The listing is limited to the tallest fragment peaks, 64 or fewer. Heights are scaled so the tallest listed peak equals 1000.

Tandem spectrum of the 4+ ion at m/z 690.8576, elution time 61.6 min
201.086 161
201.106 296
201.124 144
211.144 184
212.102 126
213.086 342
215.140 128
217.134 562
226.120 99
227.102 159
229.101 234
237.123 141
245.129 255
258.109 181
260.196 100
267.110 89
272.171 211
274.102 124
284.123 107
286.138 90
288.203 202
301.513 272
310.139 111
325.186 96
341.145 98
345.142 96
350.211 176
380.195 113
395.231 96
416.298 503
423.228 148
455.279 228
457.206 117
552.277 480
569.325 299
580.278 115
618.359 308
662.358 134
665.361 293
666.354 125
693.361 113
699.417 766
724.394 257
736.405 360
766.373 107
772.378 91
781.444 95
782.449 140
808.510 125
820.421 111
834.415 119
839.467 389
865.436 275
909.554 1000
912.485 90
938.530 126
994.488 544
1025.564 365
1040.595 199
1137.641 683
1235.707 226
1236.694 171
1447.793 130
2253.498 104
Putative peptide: TAIHEIAEEVGEASWPMPLPADLRK, 99%
PTMs: none | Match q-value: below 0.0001 | Neutral mass: 2759.401 Da
Fragment assignments: AE internal (201.086); PM-CO internal (201.106); PL internal (211.144); PM internal (229.101); GEA internal (258.109); HE internal (267.110); PAD internal (284.123); EVG internal (286.138); GEAS internal (345.142); y6²⁺ (350.211); IHE internal (380.195); y3 (416.298); b4 (423.228); y8²⁺ (455.279); b5 (552.277); y10²⁺ (569.325); y11²⁺ (662.358); b6 (665.361); y6 (699.417); b7 (736.405); b8 (865.436); y8 (909.554); b9 (994.488); y9 (1040.595); y10 (1137.641)

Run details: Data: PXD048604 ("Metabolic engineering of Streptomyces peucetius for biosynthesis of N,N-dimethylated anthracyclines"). Organism: Streptomyces peucetius subsp. caesius. Enzymatic digestion was performed using trypsin. The instrument was Q Exactive HF, and the fragmentation method was HCD.